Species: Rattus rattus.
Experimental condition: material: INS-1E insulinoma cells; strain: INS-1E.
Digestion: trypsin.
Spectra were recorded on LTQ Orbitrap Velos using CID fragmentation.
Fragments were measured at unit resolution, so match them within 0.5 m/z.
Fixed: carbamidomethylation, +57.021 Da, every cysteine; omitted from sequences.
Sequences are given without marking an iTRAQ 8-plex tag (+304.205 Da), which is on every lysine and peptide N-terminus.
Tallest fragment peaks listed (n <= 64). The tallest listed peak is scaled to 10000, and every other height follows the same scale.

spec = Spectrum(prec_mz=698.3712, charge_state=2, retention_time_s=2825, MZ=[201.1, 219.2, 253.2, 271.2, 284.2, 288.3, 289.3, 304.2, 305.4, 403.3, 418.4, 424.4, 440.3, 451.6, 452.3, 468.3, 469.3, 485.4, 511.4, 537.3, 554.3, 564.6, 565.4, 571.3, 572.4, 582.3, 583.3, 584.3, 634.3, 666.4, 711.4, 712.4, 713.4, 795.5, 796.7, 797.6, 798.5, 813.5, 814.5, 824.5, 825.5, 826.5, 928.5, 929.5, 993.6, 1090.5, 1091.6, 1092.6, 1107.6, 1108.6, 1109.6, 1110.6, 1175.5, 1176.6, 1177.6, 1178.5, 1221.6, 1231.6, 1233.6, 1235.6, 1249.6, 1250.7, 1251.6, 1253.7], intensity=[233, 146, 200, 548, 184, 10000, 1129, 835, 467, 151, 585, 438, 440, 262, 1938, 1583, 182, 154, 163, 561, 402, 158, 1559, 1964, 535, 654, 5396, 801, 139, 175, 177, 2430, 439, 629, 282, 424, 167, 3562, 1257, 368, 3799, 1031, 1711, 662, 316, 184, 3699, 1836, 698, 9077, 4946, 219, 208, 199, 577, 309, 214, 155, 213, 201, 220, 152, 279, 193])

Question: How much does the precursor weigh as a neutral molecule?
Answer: Result 1394.728 Da; calc: (m/z − 1.00728) × 2.

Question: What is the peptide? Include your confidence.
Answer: YDEIPADLR [99%]

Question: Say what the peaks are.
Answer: 271.2 -> y2-NH3; 288.3 -> y2; 403.3 -> y3; 440.3 -> a1; 468.3 -> b1; 469.3 -> b1 M+1; 554.3 -> y5-NH3; 565.4 -> b2-H2O; 571.3 -> y5; 572.4 -> y5 M+1; 583.3 -> b2; 584.3 -> b2 M+1; 666.4 -> y6-H2O; 712.4 -> b3; 713.4 -> b3 M+1; 795.5 -> y7-H2O; 813.5 -> y7; 814.5 -> y7 M+1; 825.5 -> b4; 826.5 -> b4 M+1; 928.5 -> y8; 929.5 -> y8 M+1; 993.6 -> b6; 1090.5 -> b7-H2O; 1108.6 -> b7; 1109.6 -> b7 M+1; 1221.6 -> b8

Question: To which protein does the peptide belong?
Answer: Elongation factor G, mitochondrial (Gfm1, Q07803, Rattus norvegicus), residues 236 to 244.

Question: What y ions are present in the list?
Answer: y2, y3, y5, y7 and y8.

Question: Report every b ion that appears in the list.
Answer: b1, b2, b3, b4, b6, b7 and b8.

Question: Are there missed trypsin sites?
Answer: No site was missed.